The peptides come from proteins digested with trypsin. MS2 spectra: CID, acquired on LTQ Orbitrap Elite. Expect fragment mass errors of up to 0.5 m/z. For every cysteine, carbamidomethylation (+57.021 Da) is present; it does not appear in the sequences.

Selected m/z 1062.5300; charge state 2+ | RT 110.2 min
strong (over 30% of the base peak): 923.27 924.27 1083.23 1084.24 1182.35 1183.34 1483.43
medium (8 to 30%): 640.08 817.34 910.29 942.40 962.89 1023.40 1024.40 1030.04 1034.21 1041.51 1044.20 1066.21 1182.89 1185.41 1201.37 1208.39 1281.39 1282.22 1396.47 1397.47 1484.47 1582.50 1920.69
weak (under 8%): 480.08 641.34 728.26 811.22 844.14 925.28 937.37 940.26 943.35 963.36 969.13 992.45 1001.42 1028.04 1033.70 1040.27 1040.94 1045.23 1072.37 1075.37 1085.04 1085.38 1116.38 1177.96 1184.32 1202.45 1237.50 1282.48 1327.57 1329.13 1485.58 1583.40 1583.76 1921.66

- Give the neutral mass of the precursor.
  2123.045 Da. Working: subtract the proton mass 1.00728 from the m/z, then multiply by 2.

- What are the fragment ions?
  480.08 y4; 640.08 y5 +C; 923.27 y7 +PW; 1083.23 y8 +C; 1182.35 y9 +V; 1281.39 y10 +V; 1396.47 y11 +D; 1483.43 y12 +S; 1582.50 y13 +V; 728.26 b7; 942.40 b9 +DV; 1041.51 b10 +V; 1201.37 b11 +C; 1920.69 b16; 1066.21 y8-NH3; 1023.40 b10-H2O; 924.27 y7 isotope; 943.35 b9 isotope; 1024.40 b10-H2O isotope; 1084.24 y8 isotope; 1202.45 b11 isotope; 1282.22 y10 isotope; 1397.47 y11 isotope; 1583.40 y13 isotope; 1921.66 b16 isotope

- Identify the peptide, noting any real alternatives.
  1. ITIDVVSDVVCPWCYLGK | high, 99%

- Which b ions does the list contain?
  b7, b9, b10, b11 and b16.

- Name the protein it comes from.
  Disulfide bond formation protein DsbA (A4A59_24205, A0A154IGT6, Rhizobium leguminosarum), residues 4 to 21; number of other genes with the same peptide: 22.

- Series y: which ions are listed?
  y4, y5, y7, y8, y9, y10, y11, y12 and y13.